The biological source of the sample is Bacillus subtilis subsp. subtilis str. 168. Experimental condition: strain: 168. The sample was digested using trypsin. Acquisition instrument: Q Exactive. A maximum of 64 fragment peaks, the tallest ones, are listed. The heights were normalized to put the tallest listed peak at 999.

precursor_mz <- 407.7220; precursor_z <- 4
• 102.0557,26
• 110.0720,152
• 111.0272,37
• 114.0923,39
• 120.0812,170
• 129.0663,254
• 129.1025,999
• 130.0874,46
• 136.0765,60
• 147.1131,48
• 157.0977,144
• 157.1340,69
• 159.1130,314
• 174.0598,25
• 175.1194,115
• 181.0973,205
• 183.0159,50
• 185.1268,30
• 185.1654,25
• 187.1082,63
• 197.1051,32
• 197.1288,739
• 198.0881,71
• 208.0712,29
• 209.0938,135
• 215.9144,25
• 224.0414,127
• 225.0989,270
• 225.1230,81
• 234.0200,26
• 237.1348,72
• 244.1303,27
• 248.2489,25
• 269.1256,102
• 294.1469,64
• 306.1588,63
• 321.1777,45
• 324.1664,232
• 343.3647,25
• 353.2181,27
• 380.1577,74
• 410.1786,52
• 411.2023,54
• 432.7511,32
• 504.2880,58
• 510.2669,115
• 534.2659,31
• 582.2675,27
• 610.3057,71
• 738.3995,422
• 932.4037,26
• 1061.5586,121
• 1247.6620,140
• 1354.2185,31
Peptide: (pyro)-QIGVSVSHVPHSNRK
P(correct): 99%
Other contenders: none
Modifications: cyclisation to pyroglutamate on the N-terminus
Calculated mass: 1626.8590 Da
Matched intensity: 49%
Backbone bonds with an ion: 7 of 14
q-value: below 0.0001
Protein match: Uncharacterized protein YqaP (yqaP, P45913)
Location: 16-30
Observed mass: 1626.859 Da
Labelled peaks: [(147.1131, "y(1) +K"), (504.2880, "y(4) +SNR"), (321.1777, "y(5)++ +H"), (738.3995, "y(6) +P"), (1061.5586, "y(9) +SHV"), (1247.6620, "y(11) +SV"), (225.1230, "b(2) +(pyro)-QI"), (129.1025, "y(1)-H2O"), (130.0874, "y(1)-NH3"), (197.1288, "a(2)"), (244.1303, "GVS internal"), (324.1664, "VSH internal"), (110.0720, "immonium H")]